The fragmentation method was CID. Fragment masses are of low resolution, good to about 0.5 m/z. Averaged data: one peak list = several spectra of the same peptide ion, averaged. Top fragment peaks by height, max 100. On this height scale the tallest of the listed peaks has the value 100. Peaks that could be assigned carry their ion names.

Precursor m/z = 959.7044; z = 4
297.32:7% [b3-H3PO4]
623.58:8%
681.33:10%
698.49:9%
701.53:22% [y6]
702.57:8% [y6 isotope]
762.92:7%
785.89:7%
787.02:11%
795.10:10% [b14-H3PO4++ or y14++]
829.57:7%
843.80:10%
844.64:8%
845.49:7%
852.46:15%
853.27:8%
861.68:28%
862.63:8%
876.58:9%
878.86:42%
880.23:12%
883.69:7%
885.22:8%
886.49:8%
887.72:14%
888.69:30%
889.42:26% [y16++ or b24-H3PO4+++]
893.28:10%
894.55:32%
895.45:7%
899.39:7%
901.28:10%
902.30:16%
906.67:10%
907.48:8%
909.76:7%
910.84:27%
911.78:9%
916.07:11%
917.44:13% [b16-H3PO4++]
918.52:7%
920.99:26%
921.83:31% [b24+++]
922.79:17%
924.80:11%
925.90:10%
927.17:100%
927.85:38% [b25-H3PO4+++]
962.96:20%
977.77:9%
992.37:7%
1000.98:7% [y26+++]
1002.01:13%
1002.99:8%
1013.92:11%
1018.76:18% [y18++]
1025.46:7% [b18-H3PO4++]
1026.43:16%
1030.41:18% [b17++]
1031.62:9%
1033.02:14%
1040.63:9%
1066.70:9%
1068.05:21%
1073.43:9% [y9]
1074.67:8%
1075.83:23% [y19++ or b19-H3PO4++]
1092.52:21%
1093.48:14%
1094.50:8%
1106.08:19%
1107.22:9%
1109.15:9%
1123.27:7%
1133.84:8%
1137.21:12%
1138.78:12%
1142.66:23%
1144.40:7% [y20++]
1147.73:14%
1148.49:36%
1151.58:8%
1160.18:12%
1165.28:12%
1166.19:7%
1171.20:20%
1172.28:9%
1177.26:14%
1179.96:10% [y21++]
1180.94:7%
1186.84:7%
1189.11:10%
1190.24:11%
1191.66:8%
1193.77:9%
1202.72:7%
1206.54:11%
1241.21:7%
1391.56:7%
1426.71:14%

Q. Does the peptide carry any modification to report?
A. Yes, report phosphorylation on S3.

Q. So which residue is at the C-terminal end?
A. Arginine (R).

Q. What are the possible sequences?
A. NLS[Phospho]QILSDREEIAHNMQSTLDDATDAWGIKVER, probable; NLSQILS[Phospho]DREEIAHNMQSTLDDATDAWGIKVER, outside chance
Positional isomers that this scan does not fully resolve.

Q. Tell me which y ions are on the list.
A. y6, y9, y18, y20, y21 and y26.

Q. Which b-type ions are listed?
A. b17 and b24.